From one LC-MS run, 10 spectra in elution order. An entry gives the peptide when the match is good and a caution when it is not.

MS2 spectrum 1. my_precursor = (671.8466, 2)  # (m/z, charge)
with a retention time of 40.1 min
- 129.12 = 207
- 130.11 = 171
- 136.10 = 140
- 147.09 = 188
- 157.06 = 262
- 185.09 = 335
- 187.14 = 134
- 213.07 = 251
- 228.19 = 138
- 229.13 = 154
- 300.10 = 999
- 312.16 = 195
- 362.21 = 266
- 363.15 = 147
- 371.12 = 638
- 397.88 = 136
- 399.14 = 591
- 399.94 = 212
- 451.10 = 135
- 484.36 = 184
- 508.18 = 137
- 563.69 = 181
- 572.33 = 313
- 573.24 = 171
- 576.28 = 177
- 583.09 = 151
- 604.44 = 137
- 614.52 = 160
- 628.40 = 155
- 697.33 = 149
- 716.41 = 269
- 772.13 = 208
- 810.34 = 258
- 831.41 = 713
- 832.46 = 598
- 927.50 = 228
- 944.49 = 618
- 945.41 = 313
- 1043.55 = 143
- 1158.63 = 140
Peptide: SPDVIN(+0.98)GSPISQK
Probability correct: 98%
Next best: nothing close
Annotated peaks: [(300.10, "b3"), (831.41, "y8"), (371.12, "a4"), (944.49, "y9"), (399.14, "b4"), (185.09, "b2"), (572.33, "y5"), (945.41, "y9 13C"), (716.41, "y7"), (362.21, "y3"), (157.06, "a2"), (927.50, "y9-NH3"), (399.94, "b4 13C"), (129.12, "y1-H2O"), (147.09, "y1"), (484.36, "a5"), (628.40, "y12(2+)"), (1043.55, "y10"), (1158.63, "y11")]

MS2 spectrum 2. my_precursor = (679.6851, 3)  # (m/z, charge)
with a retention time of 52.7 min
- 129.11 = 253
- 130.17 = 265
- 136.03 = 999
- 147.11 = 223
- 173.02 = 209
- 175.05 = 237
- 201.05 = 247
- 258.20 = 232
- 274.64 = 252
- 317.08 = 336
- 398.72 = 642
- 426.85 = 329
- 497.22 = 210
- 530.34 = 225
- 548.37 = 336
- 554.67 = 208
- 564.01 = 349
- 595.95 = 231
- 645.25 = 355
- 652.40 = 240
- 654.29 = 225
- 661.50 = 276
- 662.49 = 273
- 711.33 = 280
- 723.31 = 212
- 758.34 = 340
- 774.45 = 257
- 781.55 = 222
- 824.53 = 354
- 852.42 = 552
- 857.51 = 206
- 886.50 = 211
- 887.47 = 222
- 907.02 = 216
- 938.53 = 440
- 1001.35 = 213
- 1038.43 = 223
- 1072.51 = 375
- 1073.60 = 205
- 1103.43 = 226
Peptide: no peptide assigned

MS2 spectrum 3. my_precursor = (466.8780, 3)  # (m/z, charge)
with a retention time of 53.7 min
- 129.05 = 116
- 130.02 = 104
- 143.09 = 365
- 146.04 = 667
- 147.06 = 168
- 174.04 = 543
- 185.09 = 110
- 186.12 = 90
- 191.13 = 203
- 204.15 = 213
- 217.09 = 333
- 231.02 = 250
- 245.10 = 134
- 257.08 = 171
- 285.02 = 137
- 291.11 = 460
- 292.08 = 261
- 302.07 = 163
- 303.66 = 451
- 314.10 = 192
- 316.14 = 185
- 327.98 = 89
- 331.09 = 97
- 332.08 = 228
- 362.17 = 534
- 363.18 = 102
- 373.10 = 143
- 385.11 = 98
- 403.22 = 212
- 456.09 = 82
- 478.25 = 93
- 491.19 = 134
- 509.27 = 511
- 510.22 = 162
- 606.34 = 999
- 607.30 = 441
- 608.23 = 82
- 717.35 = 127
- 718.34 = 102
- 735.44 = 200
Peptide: AADDTW(+3.99)EPFASGK
Probability correct: 85%
Next best: nothing close
Annotated peaks: [(606.34, "y6"), (146.04, "y3(2+)"), (362.17, "y4"), (509.27, "y5"), (291.11, "y3"), (303.66, "y6(2+)"), (607.30, "y6 13C"), (143.09, "b2"), (204.15, "y2"), (735.44, "y7"), (510.22, "y5 13C"), (373.10, "b4"), (717.35, "y7-H2O"), (363.18, "y4 13C"), (456.09, "b5-H2O")]

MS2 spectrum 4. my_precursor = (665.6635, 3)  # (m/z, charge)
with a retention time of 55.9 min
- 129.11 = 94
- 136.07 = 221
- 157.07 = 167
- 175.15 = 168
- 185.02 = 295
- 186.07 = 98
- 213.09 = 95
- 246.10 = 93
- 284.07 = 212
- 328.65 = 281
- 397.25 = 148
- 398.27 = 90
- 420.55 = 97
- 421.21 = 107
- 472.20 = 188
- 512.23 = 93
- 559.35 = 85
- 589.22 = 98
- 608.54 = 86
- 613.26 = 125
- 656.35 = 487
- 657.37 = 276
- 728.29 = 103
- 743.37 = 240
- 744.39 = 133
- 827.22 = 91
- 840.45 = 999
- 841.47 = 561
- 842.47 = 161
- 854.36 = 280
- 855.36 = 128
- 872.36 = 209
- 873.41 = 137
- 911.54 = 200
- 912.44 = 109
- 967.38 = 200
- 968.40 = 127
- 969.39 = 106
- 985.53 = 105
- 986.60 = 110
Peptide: DPALDTN(+0.98)GSLVAPSPSPEAR
Probability correct: 95%
Next best: nothing close
Annotated peaks: [(840.45, "y8"), (841.47, "y8 13C"), (656.35, "y6"), (185.02, "a2"), (328.65, "y6(2+)"), (854.36, "b9-H2O"), (657.37, "y6 13C"), (743.37, "y7"), (284.07, "b3"), (872.36, "b9"), (911.54, "y9"), (472.20, "y4"), (175.15, "y1"), (157.07, "y1-H2O"), (397.25, "b4"), (873.41, "b9 13C"), (744.39, "y7 13C"), (613.26, "b6"), (912.44, "y9 13C"), (985.53, "b10"), (728.29, "b7"), (213.09, "b2"), (512.23, "b5"), (246.10, "y2"), (559.35, "y5")]

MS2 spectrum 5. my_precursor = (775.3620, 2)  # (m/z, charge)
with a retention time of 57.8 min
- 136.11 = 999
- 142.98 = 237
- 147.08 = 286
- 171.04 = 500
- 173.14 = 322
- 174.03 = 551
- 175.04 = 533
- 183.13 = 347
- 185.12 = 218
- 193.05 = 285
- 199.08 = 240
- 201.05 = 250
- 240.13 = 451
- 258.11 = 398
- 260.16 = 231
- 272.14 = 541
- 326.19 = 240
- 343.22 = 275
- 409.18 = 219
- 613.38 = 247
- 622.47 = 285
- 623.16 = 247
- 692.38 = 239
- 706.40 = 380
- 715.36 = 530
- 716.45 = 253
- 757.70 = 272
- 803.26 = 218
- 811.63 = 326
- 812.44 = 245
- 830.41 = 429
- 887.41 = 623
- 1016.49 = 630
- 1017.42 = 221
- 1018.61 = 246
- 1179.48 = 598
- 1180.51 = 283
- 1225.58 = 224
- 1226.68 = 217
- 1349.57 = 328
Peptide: VTGLYEGN(+0.98)TYEFR
Probability correct: 95%
Next best: nothing close
Annotated peaks: [(136.11, "imm(Y)"), (1016.49, "y8"), (887.41, "y7"), (1179.48, "y9"), (715.36, "y5"), (240.13, "b3-H2O"), (830.41, "y6"), (258.11, "b3"), (183.13, "b2-H2O"), (1349.57, "y11"), (173.14, "a2"), (1180.51, "y9 13C"), (343.22, "a4"), (716.45, "y5 13C"), (201.05, "b2"), (692.38, "a7"), (1017.42, "y8 13C")]

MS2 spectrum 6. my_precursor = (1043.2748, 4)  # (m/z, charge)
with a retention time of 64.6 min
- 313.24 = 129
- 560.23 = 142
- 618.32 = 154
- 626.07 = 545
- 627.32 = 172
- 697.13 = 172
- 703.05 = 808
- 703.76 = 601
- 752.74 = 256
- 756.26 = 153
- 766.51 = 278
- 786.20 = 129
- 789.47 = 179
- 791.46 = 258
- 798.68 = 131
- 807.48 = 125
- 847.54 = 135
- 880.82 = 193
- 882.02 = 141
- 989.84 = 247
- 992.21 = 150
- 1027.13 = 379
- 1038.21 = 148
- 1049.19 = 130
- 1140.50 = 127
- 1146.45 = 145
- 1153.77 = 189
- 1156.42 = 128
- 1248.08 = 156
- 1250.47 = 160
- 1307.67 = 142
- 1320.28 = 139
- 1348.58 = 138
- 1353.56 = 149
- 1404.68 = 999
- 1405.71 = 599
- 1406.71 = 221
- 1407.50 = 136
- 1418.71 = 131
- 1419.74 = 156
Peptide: LQAVHLEGEKEIAIYQDDLEGDAQVPGPPTGVHASEISR at M+1
Probability correct: 45%
Next best: LQAVHLEGEKEIAIYQDDLEGDAQ(+0.98)VPGPPTGVHASEISR [20%]; LQAVHLEGEKEIAIYQ(+0.98)DDLEGDAQVPGPPTGVHASEISR [10%]
Annotated peaks under the best match: [(1404.68, "y14"), (703.05, "y14(2+)"), (1405.71, "y14 13C"), (626.07, "y12(2+) or y19(3+)"), (1027.13, "b18(2+)"), (766.51, "b14(2+)"), (791.46, "b7"), (1153.77, "y11"), (1250.47, "y12"), (618.32, "b11(2+)"), (1307.67, "y13"), (1418.71, "b13"), (313.24, "b3")]

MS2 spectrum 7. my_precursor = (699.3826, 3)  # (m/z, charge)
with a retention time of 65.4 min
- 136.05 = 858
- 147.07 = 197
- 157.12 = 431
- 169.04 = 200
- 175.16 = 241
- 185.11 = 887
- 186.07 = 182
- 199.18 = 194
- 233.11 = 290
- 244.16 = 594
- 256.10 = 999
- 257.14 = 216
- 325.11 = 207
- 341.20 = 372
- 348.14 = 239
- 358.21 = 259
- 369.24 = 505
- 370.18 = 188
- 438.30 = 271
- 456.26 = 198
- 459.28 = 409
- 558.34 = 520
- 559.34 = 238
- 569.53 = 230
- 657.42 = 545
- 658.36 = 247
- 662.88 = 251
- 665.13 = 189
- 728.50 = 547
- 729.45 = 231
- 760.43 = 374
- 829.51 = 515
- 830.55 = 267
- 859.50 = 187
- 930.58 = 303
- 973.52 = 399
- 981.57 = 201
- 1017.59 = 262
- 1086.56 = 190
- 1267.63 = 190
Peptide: IAALLSPYSYSTTAVVTNPK
Probability correct: 98%
Next best: nothing close
Annotated peaks: [(256.10, "b3"), (185.11, "b2"), (136.05, "imm(Y)"), (244.16, "y2"), (728.50, "y7"), (657.42, "y6"), (558.34, "y5"), (829.51, "y8 or b8"), (369.24, "b4"), (157.12, "a2"), (459.28, "y4"), (341.20, "y3-NH3 or a4"), (930.58, "y9"), (1017.59, "y10"), (358.21, "y3"), (658.36, "y6 13C"), (559.34, "y5 13C"), (729.45, "y7 13C"), (569.53, "b6"), (147.07, "y1"), (1267.63, "y12 or b12")]

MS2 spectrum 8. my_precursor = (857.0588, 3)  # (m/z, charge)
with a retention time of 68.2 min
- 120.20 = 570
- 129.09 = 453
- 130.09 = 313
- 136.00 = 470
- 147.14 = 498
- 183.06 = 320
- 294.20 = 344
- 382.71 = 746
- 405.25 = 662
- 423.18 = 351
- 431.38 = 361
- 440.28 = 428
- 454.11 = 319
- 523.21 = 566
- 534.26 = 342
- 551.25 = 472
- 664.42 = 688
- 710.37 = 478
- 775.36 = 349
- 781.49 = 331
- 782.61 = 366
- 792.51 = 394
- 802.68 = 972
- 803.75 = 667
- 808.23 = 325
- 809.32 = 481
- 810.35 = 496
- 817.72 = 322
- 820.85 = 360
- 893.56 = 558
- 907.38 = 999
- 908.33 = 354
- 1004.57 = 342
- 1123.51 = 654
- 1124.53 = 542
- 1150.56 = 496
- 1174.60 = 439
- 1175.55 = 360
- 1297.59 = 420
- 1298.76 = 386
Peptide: RAGGANS(+79.97)NVFSMFEQTQIQEFK
Probability correct: 90%
Next best: nothing close
Annotated peaks: [(907.38, "b9"), (664.42, "y5"), (120.20, "imm(F)"), (893.56, "y7"), (147.14, "y1"), (1150.56, "y9"), (809.32, "b9-H3PO4"), (710.37, "b13(2+) or b8-H3PO4"), (551.25, "y4"), (129.09, "a1 or y1-H2O"), (1174.60, "b12-H3PO4"), (1297.59, "y10"), (792.51, "y6"), (1298.76, "y10 13C"), (1175.55, "b12-H3PO4 13C"), (908.33, "b9 13C"), (423.18, "y3"), (294.20, "y2"), (808.23, "b8"), (454.11, "b9(2+)")]

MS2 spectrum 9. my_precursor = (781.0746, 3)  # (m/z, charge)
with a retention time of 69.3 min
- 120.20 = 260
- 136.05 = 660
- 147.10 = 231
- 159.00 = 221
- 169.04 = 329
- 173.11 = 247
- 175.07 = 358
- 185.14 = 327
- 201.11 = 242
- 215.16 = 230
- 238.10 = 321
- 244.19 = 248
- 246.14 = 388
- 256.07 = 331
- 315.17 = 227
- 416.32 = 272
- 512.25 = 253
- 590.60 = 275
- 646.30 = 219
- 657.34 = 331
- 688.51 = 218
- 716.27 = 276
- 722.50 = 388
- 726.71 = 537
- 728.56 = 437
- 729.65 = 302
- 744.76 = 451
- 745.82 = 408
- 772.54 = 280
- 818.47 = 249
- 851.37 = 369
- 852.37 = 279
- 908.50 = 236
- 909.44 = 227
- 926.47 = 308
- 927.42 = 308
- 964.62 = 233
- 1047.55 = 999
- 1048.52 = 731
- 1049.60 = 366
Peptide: ASGPGLN(+0.98)ASGIPASLPVEFTIDAR
Probability correct: 80%
Next best: nothing close
Annotated peaks: [(1047.55, "y9"), (246.14, "y2"), (722.50, "y6"), (851.37, "y7"), (175.07, "y1"), (926.47, "b11"), (120.20, "imm(F)"), (512.25, "b12(2+)"), (908.50, "b11-H2O"), (159.00, "b2")]

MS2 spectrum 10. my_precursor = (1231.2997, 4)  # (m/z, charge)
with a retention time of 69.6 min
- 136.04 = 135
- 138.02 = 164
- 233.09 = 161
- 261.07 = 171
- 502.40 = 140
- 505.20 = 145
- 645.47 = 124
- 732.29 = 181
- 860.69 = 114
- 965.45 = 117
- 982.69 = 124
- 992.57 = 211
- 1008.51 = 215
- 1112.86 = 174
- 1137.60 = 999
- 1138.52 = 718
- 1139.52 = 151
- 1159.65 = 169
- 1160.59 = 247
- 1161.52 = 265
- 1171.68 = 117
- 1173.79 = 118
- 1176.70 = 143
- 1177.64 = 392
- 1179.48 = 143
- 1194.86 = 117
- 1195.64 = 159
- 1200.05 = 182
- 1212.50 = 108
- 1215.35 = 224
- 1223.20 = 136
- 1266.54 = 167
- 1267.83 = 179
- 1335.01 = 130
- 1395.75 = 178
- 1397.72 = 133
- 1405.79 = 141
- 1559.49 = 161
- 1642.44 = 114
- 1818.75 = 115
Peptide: RVFIESFEEPYDELEVEPYTEPFEQPYYEEPDEDYEEIK at M+1
Probability correct: 90%
Next best: nothing close
Annotated peaks: [(1137.60, "y9 or b9"), (1177.64, "b19-H2O(2+)"), (1160.59, "y18(2+)"), (1008.51, "b8"), (732.29, "b6"), (1395.75, "y11"), (1266.54, "y10"), (505.20, "b8(2+)"), (1405.79, "y22(2+)"), (136.04, "imm(Y)"), (1397.72, "b11"), (645.47, "b5"), (1818.75, "y14")]

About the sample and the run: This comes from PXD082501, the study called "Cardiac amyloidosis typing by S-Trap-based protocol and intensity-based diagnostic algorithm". The specimen is from Homo sapiens. The study proposes an S-Trap-based microproteomics workflow on laser-capture microdissected Congo-red-positive areas of endomyocardial biopsies, with an intensity-based scoring algorithm for amyloid typing. Mass spectrometry typing was compared with immunohistochemistry and clinical data in patients with cardiac amyloidosis and inconclusive immunohistochemistry or atypical phenotype. Conditions of this sample: material: endomyocardial biopsy, amyloid-rich microdissected area; clinical group: cardiac amyloidosis; extract: S-Trap tryptic digest. The digesting enzyme was trypsin. How were the spectra acquired? On Orbitrap Fusion, using HCD. Expect fragment mass errors of up to 0.5 m/z.